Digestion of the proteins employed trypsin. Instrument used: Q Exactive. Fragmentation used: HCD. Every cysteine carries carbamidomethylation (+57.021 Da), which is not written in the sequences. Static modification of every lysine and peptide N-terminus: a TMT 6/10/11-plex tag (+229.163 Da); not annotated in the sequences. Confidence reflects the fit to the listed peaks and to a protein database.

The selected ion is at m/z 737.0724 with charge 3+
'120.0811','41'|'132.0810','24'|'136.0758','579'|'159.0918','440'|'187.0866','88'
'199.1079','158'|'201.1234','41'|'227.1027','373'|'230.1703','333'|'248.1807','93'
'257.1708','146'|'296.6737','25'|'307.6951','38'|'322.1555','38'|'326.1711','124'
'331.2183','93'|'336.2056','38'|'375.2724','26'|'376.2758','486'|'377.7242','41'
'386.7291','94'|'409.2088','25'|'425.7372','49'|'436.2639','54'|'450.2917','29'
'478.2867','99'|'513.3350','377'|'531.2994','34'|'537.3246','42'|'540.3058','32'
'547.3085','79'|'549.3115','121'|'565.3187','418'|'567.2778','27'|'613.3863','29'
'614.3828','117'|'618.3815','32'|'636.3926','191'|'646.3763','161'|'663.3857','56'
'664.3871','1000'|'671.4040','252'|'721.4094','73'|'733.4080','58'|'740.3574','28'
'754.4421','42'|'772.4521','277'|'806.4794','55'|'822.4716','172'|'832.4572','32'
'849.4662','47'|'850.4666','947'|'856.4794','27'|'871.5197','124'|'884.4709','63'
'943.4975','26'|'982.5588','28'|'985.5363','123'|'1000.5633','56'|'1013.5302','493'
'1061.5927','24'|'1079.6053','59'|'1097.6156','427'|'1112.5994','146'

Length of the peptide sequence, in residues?
The peptide is 15 residues long.

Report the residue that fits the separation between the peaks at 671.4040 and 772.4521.
Here the gap is 101.0481, a match for threonine (T) with its residue mass of 101.0477.

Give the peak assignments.
* 376.2758 = y1
* 513.3350 = y2
* 257.1708 = y2 2+
* 614.3828 = y3
* 307.6951 = y3 2+
* 671.4040 = y4
* 336.2056 = y4 2+
* 772.4521 = y5
* 386.7291 = y5 2+
* 871.5197 = y6
* 436.2639 = y6 2+
* 1000.5633 = y7
* 1097.6156 = y8
* 549.3115 = y8 2+
* 331.2183 = b1
* 478.2867 = b2
* 565.3187 = b3
* 664.3871 = b4
* 850.4666 = b5
* 1013.5302 = b6
* 1112.5994 = b7
* 754.4421 = y5-H2O
* 377.7242 = y5-H2O 2+
* 982.5588 = y7-H2O
* 1079.6053 = y8-H2O
* 540.3058 = y8-H2O 2+
* 547.3085 = b3-H2O
* 646.3763 = b4-H2O
* 832.4572 = b5-H2O
* 450.2917 = a2
* 537.3246 = a3
* 636.3926 = a4
* 822.4716 = a5
* 985.5363 = a6
* 199.1079 = int(PE-CO)
* 201.1234 = int(VT)
* 227.1027 = int(PE)
* 326.1711 = int(VPE)
* 120.0811 = imm. F
* 136.0758 = imm. Y
* 159.0918 = imm. W
* 230.1703 = whole tag

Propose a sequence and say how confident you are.
TFSVWYVPEVTGTHK 99%